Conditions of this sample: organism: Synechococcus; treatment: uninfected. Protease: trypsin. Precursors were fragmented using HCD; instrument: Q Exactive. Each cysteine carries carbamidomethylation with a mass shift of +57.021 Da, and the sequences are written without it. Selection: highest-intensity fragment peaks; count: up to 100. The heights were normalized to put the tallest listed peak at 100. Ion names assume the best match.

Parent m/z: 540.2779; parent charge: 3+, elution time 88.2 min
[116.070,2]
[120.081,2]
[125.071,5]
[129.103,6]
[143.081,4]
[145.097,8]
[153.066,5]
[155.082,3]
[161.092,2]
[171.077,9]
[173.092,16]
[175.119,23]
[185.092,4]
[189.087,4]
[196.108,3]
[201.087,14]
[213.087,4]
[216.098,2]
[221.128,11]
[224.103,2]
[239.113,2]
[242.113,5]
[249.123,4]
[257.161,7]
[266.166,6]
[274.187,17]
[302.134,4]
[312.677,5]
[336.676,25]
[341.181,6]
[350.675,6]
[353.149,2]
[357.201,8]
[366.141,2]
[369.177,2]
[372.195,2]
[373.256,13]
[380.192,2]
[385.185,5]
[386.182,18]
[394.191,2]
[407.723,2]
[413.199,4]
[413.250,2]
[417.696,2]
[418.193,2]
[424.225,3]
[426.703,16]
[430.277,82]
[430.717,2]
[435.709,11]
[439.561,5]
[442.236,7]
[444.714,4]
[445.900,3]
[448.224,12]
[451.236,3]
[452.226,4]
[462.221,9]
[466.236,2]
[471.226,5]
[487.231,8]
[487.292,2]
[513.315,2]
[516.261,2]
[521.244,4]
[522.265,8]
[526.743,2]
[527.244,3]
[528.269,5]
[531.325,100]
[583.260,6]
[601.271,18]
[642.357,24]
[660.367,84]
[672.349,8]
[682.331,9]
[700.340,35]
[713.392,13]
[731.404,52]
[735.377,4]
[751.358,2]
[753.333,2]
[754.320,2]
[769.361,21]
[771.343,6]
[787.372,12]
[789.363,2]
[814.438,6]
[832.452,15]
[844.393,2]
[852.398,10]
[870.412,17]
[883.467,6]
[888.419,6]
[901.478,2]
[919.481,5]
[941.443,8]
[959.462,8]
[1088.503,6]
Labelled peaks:
175.119,y1
274.187,y2
373.256,y3
430.277,y4
531.325,y5
266.166,y5++
660.367,y6
731.404,y7
832.452,y8
919.481,y9
249.123,b2
386.182,b3
487.231,b4
601.271,b6
700.340,b7
350.675,b7++
787.372,b8
394.191,b8++
888.419,b9
444.714,b9++
959.462,b10
1088.503,b11
257.161,y2-NH3
413.250,y4-NH3
513.315,y5-H2O
642.357,y6-H2O
713.392,y7-H2O
357.201,y7-H2O++
814.438,y8-H2O
407.723,y8-H2O++
901.478,y9-H2O
451.236,y9-H2O++
583.260,b6-H2O
682.331,b7-H2O
769.361,b8-H2O
385.185,b8-H2O++
870.412,b9-H2O
435.709,b9-H2O++
941.443,b10-H2O
471.226,b10-H2O++
221.128,a2
672.349,a7
145.097,TA-CO internal
155.082,TA-H2O internal
161.092,ST-CO internal
171.077,ST-H2O internal
173.092,TA internal
189.087,ST internal
201.087,AE internal
216.098,TGG internal
239.113,HT internal
302.134,TAE internal
120.081,immonium F
Possible peptides:
#1 TFHTGGVSTAETGVVR	99%
Mods: none
Chemical formula: C69H111N21O24
Error: +0.5 ppm
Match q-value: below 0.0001
Observed mass: 1617.812 Da
Order not fixed by the main ion series: T1-F2